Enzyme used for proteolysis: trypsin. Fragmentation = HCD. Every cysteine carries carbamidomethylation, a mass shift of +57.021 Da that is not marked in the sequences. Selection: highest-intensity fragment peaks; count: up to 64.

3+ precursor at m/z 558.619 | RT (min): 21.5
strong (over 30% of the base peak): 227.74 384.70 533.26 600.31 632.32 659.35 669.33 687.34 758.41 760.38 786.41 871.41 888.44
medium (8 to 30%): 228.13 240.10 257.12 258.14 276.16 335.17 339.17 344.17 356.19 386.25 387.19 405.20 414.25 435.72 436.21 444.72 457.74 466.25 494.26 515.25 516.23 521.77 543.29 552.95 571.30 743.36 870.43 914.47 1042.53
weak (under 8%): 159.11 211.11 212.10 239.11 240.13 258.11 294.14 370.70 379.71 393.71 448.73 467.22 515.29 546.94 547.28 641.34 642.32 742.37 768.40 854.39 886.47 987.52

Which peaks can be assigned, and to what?
b7 = 687.34; b7-H2O = 669.33; b8 = 786.41; y7 = 888.44; y6 = 760.38; y5 = 632.32; b6 = 600.31; a8 = 758.41; y4 = 533.26; a7 = 659.35; b8-H2O 2+ = 384.70; y7-NH3 = 871.41; b10 2+ = 521.77; b4 = 414.25; b5 = 543.29; y7 2+ = 444.72; b7-H2O 2+ = 335.17; y7-H2O 2+ = 435.72; y4-NH3 = 516.23; y6-NH3 = 743.36; b9 = 914.47; y3-H2O = 387.19; y2 = 276.16; int. VQ = 228.13; int. QE-H2O = 240.10; y3 = 405.20; y4-H2O = 515.25; y2-H2O = 258.14; b9 2+ = 457.74; parent-NH3 3+ = 552.95; int. QQ = 257.12; b11 2+ = 571.30; a4 = 386.25; y7-NH3 2+ = 436.21; y7-H2O = 870.43; b10 = 1042.53; y8 2+ = 494.26; b7 2+ = 344.17; int. VQQ = 356.19; b8 2+ = 393.71; int. QE = 258.11; a5 = 515.29; y6-H2O = 742.37; a9 = 886.47; b9-H2O 2+ = 448.73; b8-H2O = 768.40; y8 = 987.52

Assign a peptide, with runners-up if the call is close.
RGTVEGSVQQVQEEK
ID confidence: almost certain, 99%